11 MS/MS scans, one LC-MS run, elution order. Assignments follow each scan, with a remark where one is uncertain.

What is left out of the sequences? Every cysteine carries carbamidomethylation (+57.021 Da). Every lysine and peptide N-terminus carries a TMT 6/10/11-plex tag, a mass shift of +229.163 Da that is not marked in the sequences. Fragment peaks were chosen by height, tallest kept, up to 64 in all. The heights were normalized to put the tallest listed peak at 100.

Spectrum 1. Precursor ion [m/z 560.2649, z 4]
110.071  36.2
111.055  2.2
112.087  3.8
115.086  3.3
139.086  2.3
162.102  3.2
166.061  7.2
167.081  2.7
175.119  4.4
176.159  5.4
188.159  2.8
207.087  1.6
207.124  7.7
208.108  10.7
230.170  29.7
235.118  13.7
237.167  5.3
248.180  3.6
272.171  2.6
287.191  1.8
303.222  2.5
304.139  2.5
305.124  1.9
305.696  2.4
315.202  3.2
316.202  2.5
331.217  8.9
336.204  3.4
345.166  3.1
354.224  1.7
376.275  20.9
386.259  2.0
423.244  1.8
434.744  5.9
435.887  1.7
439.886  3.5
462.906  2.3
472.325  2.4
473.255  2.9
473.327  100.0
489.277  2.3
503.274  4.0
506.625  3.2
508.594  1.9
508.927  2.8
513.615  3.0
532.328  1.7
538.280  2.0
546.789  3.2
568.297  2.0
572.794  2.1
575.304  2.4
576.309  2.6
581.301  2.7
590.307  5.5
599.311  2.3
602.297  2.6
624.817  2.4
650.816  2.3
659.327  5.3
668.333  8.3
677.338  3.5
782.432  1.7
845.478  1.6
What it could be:
* TPSRQS(ph)HSSSS(ph)PHPK: favoured, 75%
* TPSRQS(ph)HSSS(ph)SPHPK: outside chance, 15%
Too few site-determining ions to place the modification firmly.
Assignments, assuming the first: H immonium (110.071) | R-NH3 immonium (112.087) | PH-CO internal (207.124) | whole tag (230.170) | PH internal (235.118) | y2++ (237.167) | a1+ (303.222) | y3++ (305.696) | b1+ (331.217) | b4++ (336.204) | y4++ (354.224) | y1+ (376.275) | b6-H3PO4++ (434.744) | y2+ (473.327) | b7-H3PO4++ (503.274) | b8-H3PO4++ (546.789) | b9-H3PO4++ (590.307) | b5-NH3+ (782.432)

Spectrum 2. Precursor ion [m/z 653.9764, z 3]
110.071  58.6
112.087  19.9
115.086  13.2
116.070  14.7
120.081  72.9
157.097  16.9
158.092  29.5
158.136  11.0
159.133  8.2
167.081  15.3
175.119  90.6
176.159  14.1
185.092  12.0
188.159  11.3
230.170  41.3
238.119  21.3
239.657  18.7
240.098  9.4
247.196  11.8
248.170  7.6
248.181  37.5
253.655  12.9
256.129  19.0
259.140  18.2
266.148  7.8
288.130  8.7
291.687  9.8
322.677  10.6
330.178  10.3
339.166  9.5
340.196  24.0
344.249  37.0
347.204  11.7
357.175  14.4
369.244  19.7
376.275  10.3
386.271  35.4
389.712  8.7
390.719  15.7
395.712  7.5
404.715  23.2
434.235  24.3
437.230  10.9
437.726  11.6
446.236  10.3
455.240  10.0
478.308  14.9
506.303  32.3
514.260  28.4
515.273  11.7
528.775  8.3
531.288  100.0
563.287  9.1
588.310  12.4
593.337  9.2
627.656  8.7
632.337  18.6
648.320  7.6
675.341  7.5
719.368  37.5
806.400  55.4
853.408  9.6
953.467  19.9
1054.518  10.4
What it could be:
* RHSS(ph)ETFSSTPSATR: favoured, 80%
* RHS(ph)SETFSSTPSATR: outside chance, 20%
Too few site-determining ions to place the modification firmly.
Assignments, assuming the first: H immonium (110.071) | R-NH3 immonium (112.087) | F immonium (120.081) | PS-CO internal (157.097) | y1-NH3+ (158.092) | PS-H2O internal (167.081) | y1+ (175.119) | PS internal (185.092) | whole tag (230.170) | PSA-H2O internal (238.119) | b2-NH3++ (253.655) | PSA internal (256.129) | y2-NH3+ (259.140) | y5++ (266.148) | y3-NH3+ (330.178) | b4-H3PO4++ (340.196) | y3+ (347.204) | TPSA internal (357.175) | b1+ (386.271) | b5-H3PO4++ (404.715) | y4+ (434.235) | b6-H3PO4++ (455.240) | b2-NH3+ (506.303) | y5-NH3+ (514.260) | b7-H3PO4++ (528.775) | y5+ (531.288) | b3-NH3+ (593.337) | y6+ (632.337) | y7+ (719.368) | y8+ (806.400) | y9+ (953.467) | y10+ (1054.518)

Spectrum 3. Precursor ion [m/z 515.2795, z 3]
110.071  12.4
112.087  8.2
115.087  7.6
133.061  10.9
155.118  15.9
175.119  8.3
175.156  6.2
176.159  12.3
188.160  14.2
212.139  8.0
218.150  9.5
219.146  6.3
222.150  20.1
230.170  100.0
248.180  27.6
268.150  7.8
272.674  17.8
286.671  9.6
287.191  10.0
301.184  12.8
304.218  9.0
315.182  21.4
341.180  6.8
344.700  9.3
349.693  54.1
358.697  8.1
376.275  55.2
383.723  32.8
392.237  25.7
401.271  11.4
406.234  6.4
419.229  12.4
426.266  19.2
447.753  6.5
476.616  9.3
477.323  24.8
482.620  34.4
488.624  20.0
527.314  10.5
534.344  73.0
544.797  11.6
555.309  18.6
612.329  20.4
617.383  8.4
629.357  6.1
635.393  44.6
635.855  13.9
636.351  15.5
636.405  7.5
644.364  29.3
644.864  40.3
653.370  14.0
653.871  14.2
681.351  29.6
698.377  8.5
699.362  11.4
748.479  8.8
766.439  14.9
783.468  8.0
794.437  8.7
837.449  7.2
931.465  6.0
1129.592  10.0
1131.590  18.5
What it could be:
* GREGS(ph)LTGTK: secure, 99%
Assignments: R-NH3 immonium (112.087) | b2++ (222.150) | whole tag (230.170) | b3++ (286.671) | b1+ (287.191) | b4++ (315.182) | b5-H3PO4++ (349.693) | y1+ (376.275) | b6-H3PO4++ (406.234) | b2-NH3+ (426.266) | y2+ (477.323) | p-H3PO4+++ (482.620) | y3+ (534.344) | b3-NH3+ (555.309) | b4-NH3+ (612.329) | y4-H2O+ (617.383) | b4+ (629.357) | y4+ (635.393) | b5-H3PO4+ (698.377) | y5+ (748.479)

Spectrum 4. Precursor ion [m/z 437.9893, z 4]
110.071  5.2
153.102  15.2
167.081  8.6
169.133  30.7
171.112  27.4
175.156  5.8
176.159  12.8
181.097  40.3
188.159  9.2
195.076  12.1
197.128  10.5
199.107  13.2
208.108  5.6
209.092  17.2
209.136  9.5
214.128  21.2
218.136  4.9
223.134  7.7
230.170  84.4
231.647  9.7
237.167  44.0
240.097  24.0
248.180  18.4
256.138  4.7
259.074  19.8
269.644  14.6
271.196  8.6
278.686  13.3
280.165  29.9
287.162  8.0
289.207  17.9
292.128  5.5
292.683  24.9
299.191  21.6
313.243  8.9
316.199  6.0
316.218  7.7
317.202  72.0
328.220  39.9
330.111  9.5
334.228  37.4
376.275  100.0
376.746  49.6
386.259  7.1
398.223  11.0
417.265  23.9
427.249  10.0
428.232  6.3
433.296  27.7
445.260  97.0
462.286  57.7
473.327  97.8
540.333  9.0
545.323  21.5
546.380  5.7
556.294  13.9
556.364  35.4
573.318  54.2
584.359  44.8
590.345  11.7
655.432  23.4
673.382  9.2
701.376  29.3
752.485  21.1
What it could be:
* SQQQPTPVT(ph)PK: secure, 99%
Assignments: PV-CO internal (169.133) | PT-CO internal (171.112) | PT-H2O internal (181.097) | PV internal (197.128) | PT internal (199.107) | whole tag (230.170) | y2++ (237.167) | y3-H3PO4++ (278.686) | a1+ (289.207) | b1+ (317.202) | y4-H3PO4++ (328.220) | y1+ (376.275) | y5-H3PO4++ (376.746) | a2+ (417.265) | b2-H2O+ (427.249) | b2-NH3+ (428.232) | b2+ (445.260) | y2+ (473.327) | a3+ (545.323) | b3-NH3+ (556.294) | y3-H3PO4+ (556.364) | b3+ (573.318) | y4-H3PO4+ (655.432) | a4+ (673.382) | b4+ (701.376) | y5-H3PO4+ (752.485)

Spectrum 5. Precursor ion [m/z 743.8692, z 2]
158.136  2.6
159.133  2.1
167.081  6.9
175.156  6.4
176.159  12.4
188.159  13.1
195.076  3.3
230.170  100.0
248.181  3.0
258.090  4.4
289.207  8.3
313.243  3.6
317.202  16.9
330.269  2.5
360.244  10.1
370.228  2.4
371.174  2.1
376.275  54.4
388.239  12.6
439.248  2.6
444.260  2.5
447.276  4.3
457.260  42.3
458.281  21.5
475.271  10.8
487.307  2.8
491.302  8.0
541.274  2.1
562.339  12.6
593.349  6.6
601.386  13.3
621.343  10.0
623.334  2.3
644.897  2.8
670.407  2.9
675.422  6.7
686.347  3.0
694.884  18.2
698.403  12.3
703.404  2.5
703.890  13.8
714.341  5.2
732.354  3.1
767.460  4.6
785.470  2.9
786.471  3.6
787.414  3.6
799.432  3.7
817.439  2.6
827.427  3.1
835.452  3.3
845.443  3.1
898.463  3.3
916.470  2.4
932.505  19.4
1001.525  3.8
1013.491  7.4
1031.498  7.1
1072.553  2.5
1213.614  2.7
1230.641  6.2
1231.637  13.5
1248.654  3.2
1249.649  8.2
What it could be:
* SAS(ph)PCIADK: secure, 99%
Assignments: whole tag (230.170) | PC internal (258.090) | a1+ (289.207) | b1+ (317.202) | a2+ (360.244) | b2-H2O+ (370.228) | PCI internal (371.174) | y1+ (376.275) | b2+ (388.239) | b3-H3PO4+ (457.260) | y2+ (491.302) | y3+ (562.339) | y4+ (675.422) | p-H3PO4++ (694.884) | b5-H3PO4+ (714.341) | y5-H2O+ (817.439) | b6-H3PO4+ (827.427) | y5+ (835.452) | b7-H3PO4+ (898.463) | y6+ (932.505) | y7-H3PO4+ (1001.525) | b8-H3PO4+ (1013.491)

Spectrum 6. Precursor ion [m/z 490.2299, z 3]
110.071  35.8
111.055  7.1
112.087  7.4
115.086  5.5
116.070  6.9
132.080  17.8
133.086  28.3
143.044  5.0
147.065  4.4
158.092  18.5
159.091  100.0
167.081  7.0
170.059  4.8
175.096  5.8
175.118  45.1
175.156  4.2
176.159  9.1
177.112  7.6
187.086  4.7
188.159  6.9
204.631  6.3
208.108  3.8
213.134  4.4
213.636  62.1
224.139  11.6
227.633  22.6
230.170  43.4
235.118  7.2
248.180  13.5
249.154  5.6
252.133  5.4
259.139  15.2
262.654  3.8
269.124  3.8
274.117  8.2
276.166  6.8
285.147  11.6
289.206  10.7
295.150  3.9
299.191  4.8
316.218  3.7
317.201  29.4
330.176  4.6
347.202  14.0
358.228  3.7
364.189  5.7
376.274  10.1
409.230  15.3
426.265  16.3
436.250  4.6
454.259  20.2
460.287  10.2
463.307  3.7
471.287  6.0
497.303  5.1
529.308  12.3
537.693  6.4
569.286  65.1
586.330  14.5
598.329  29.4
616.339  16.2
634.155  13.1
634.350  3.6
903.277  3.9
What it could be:
* SHDWSS(ph)LATR: probable, 90%
* SHDWS(ph)SLATR: outside chance, 5%
Too few site-determining ions to place the modification firmly.
Assignments, assuming the first: H immonium (110.071) | R-NH3 immonium (112.087) | y1-NH3+ (158.092) | W immonium (159.091) | y1+ (175.118) | b2++ (227.633) | whole tag (230.170) | y2-NH3+ (259.139) | WS internal (274.117) | y2+ (276.166) | b3++ (285.147) | a1+ (289.206) | b1+ (317.201) | y3-NH3+ (330.176) | y3+ (347.202) | a2+ (426.265) | b2-H2O+ (436.250) | b2+ (454.259) | y4+ (460.287) | y5-H3PO4+ (529.308) | b3+ (569.286) | y6-H3PO4+ (616.339)

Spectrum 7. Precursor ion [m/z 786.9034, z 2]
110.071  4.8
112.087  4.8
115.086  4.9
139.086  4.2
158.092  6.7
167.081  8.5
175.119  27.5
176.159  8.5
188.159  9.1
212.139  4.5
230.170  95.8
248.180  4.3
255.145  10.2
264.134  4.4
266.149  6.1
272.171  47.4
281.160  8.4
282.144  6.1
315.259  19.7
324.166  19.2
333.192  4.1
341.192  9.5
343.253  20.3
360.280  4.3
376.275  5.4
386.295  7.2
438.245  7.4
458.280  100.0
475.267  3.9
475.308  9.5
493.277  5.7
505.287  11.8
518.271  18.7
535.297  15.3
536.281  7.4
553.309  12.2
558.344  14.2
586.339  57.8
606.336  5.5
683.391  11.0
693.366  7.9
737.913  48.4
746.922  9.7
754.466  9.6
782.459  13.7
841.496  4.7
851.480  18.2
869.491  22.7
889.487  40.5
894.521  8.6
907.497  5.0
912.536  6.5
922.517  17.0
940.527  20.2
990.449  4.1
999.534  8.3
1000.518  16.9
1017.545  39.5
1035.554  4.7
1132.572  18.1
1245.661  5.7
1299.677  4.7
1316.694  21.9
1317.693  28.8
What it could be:
* LDQPVSAPPS(ph)PR: secure, 99%
Assignments: R-NH3 immonium (112.087) | y1-NH3+ (158.092) | y1+ (175.119) | whole tag (230.170) | y2-NH3+ (255.145) | APP internal (266.149) | y2+ (272.171) | a1+ (315.259) | y3-H3PO4+ (341.192) | b1+ (343.253) | y4-H3PO4+ (438.245) | b2+ (458.280) | y5-H3PO4+ (535.297) | a3+ (558.344) | b3+ (586.339) | y6-H3PO4+ (606.336) | b4+ (683.391) | y7-H3PO4+ (693.366) | p-H3PO4++ (737.913) | a5+ (754.466) | b5+ (782.459) | a6+ (841.496) | b6-H2O+ (851.480) | b6+ (869.491) | y9-H3PO4+ (889.487) | a7+ (912.536) | b7-H2O+ (922.517) | b7+ (940.527) | y10-H3PO4+ (1017.545) | y11-H3PO4+ (1132.572)

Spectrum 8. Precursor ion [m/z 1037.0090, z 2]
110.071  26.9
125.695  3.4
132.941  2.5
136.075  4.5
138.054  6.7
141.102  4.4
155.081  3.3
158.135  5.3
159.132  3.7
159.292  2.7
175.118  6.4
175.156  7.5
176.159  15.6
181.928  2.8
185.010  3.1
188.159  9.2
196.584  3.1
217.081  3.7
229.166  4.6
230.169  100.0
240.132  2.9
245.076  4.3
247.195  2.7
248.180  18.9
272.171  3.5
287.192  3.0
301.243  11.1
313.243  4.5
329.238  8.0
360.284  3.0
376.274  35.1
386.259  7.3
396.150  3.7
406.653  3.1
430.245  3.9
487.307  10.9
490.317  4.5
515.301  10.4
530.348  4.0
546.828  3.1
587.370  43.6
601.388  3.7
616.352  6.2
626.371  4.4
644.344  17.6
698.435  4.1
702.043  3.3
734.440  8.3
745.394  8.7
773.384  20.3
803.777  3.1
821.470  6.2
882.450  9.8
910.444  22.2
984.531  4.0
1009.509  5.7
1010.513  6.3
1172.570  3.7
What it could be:
* VGEEEHVY(ph)SFPNK: favoured, 80%
* VGEEEHVYS(ph)FPNK: outside chance, 20%
Too few site-determining ions to place the modification firmly.
Assignments, assuming the first: H immonium (110.071) | Y immonium (136.075) | whole tag (230.169) | a1+ (301.243) | b1+ (329.238) | y1+ (376.274) | b2+ (386.259) | EEH internal (396.150) | a3+ (487.307) | y2+ (490.317) | b3+ (515.301) | y3+ (587.370) | a4+ (616.352) | b4+ (644.344) | y4+ (734.440) | a5+ (745.394) | b5+ (773.384) | y5+ (821.470) | a6+ (882.450) | b6+ (910.444) | b7+ (1009.509) | b7+ isotope (1010.513)

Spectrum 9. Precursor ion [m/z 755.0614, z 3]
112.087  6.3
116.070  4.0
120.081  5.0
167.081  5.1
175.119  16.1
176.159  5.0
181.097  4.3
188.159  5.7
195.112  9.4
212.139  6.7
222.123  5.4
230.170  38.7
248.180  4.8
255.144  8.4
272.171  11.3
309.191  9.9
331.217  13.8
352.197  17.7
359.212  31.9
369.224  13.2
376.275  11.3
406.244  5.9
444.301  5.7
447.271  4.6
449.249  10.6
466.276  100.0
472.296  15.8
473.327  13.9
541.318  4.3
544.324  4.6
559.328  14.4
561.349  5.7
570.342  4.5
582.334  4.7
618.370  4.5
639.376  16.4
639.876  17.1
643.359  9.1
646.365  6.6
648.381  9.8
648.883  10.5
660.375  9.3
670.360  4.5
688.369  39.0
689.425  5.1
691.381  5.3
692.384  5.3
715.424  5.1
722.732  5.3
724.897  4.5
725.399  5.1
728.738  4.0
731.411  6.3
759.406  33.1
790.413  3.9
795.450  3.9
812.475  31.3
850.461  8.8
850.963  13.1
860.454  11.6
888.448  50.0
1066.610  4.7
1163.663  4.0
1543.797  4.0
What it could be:
* ELSEAEPPPLRAPT(ph)PPPR: secure, 99%
Assignments: R-NH3 immonium (112.087) | y1+ (175.119) | PP internal (195.112) | whole tag (230.170) | y2-NH3+ (255.144) | y2+ (272.171) | a1+ (331.217) | y3-NH3+ (352.197) | b1+ (359.212) | y3+ (369.224) | a2+ (444.301) | y4-NH3+ (449.249) | y4+ (466.276) | b2+ (472.296) | b3-H2O+ (541.318) | b3+ (559.328) | PPPLR internal (561.349) | y12-H3PO4++ (639.376) | y12-H3PO4++ isotope (639.876) | y6-H3PO4+ (646.365) | a4+ (660.375) | b4-H2O+ (670.360) | b4+ (688.369) | b11++ (724.897) | b11++ isotope (725.399) | a5+ (731.411) | b5+ (759.406) | b14-H3PO4++ (850.461) | b14-H3PO4++ isotope (850.963) | a6+ (860.454) | b6+ (888.448)

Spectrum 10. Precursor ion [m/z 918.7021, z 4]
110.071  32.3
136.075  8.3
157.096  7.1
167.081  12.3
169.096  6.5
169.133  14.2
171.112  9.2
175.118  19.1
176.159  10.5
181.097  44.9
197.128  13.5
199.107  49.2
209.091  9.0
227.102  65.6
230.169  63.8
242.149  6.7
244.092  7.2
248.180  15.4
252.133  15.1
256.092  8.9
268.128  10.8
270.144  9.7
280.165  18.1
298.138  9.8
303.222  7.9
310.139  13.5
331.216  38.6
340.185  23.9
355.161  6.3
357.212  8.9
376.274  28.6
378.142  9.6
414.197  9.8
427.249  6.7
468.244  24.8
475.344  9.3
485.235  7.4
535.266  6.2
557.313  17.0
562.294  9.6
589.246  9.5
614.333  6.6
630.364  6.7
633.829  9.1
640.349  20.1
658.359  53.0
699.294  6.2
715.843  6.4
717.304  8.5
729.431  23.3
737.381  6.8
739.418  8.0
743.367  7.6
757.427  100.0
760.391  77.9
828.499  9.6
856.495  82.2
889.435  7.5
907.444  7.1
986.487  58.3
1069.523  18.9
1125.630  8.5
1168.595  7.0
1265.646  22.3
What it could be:
* TPETVVPTAPELQPSTSTDQPVT(ph)PEPTSQATR: probable, 90%
Assignments: AP internal (169.096) | VP-CO internal (169.133) | PT-CO internal (171.112) | y1+ (175.118) | PT-H2O internal (181.097) | VP internal (197.128) | PT internal (199.107) | PE-H2O internal (209.091) | PE internal (227.102) | whole tag (230.169) | LQ internal (242.149) | DQ internal (244.092) | PTA-H2O internal (252.133) | PTA internal (270.144) | APE internal (298.138) | a1+ (303.222) | b1+ (331.216) | PEL internal (340.185) | PVT(ph) internal (378.142) | QPST internal (414.197) | PELQ internal (468.244) | y9-NH3++ (485.235) | y10-H3PO4++ (535.266) | b3+ (557.313) | y5+ (562.294) | PSTSTD internal (589.246) | a4+ (630.364) | b4-H2O+ (640.349) | b4+ (658.359) | a5+ (729.431) | b5-H2O+ (739.418) | y7-NH3+ (743.367) | b5+ (757.427) | y7+ (760.391) | a6+ (828.499) | b6+ (856.495) | y8+ (889.435) | y9+ (986.487) | y10-H3PO4+ (1069.523) | b9+ (1125.630) | y11-H3PO4+ (1168.595) | y12-H3PO4+ (1265.646)

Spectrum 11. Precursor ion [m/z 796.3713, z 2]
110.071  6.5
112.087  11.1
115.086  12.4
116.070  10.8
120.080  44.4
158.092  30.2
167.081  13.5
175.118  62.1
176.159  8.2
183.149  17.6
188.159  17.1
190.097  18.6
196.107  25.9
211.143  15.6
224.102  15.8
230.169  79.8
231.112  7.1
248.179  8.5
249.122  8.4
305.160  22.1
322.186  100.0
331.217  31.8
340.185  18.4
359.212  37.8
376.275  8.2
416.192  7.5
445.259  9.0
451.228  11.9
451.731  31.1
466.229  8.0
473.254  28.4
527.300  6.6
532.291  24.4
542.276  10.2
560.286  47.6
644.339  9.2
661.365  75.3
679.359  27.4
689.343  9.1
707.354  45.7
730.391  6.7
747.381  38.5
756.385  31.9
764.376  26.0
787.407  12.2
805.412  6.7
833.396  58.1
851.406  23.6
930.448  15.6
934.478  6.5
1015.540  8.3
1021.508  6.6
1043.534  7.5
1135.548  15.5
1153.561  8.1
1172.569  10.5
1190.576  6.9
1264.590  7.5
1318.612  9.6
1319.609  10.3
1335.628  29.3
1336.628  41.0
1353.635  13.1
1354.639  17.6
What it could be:
* ENSFGS(ph)PLEFR: secure, 99%
Assignments: R-NH3 immonium (112.087) | F immonium (120.080) | y1-NH3+ (158.092) | y1+ (175.118) | PL-CO internal (183.149) | PL internal (211.143) | whole tag (230.169) | y2-NH3+ (305.160) | y2+ (322.186) | a1+ (331.217) | PLE internal (340.185) | b1+ (359.212) | a2+ (445.259) | y3+ (451.228) | b2+ (473.254) | a3+ (532.291) | b3-H2O+ (542.276) | b3+ (560.286) | y5-NH3+ (644.339) | y5+ (661.365) | a4+ (679.359) | b4-H2O+ (689.343) | b4+ (707.354) | y6-H3PO4+ (730.391) | p-H3PO4++ (747.381) | b5+ (764.376) | y7-H3PO4+ (787.407) | b6-H3PO4+ (833.396) | b7-H3PO4+ (930.448) | y8-H3PO4+ (934.478) | y9-H3PO4+ (1021.508) | b8-H3PO4+ (1043.534) | y10-H3PO4+ (1135.548) | b9-H3PO4+ (1172.569)

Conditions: Sample species: Homo sapiens. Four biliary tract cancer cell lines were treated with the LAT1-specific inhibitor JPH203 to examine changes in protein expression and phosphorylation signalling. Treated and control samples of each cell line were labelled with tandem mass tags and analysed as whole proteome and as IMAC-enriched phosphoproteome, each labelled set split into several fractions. Enzyme: trypsin. The instrument was Q Exactive.